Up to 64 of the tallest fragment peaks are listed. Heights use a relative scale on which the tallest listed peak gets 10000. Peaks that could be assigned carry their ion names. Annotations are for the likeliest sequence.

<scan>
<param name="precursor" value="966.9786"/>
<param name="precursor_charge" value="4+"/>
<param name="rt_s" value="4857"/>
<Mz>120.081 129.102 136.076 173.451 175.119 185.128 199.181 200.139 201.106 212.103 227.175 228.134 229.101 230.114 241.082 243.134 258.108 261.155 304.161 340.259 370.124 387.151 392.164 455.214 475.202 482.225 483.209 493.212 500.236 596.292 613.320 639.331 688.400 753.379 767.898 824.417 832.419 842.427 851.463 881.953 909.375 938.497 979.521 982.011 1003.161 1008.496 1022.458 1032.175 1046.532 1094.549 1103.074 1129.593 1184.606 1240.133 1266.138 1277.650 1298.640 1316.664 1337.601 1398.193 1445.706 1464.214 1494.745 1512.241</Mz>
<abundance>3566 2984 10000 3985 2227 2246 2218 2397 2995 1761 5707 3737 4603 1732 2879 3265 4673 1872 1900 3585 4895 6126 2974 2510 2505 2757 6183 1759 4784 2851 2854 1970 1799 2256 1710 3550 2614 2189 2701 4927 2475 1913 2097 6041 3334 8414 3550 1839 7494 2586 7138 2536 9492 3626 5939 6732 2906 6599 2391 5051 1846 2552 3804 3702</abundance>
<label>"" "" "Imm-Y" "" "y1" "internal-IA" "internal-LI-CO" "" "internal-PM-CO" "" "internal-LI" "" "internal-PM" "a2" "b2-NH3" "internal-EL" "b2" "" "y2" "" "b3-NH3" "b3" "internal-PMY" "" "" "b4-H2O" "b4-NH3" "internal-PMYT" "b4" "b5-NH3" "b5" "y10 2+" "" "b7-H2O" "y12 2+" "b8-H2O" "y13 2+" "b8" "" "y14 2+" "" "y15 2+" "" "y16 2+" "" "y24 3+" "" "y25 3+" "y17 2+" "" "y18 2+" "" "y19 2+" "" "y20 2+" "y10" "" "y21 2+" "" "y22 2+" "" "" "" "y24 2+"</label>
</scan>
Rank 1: QEELIASAPMYTYYLESLVEEKPYQLSQKEER
Assignment confidence: 0.99
Also possible: n/a
Molecular formula: C173H266N40O58S
Mass error: +1.0 ppm
Backbone bonds with an ion: 20 of 31
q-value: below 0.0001
Protein: Oligoendopeptidase F (SMUL_2275, A0AA86APZ7)
Protein positions: 109-140
Taxon: Sulfurospirillum multivorans
Residues the ladder does not order: Q1-E2, A6-S7, P9-M10, E21-K22, P23-E30

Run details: The study's record names Sulfurospirillum multivorans and Sulfurospirillum cavolei NBRC 109482. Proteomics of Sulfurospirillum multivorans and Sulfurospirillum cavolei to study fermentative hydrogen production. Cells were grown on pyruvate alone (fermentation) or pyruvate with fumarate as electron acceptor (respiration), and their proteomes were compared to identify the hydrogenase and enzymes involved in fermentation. Proteolytic enzyme: trypsin. Acquisition details: instrument Orbitrap Fusion, fragmentation HCD.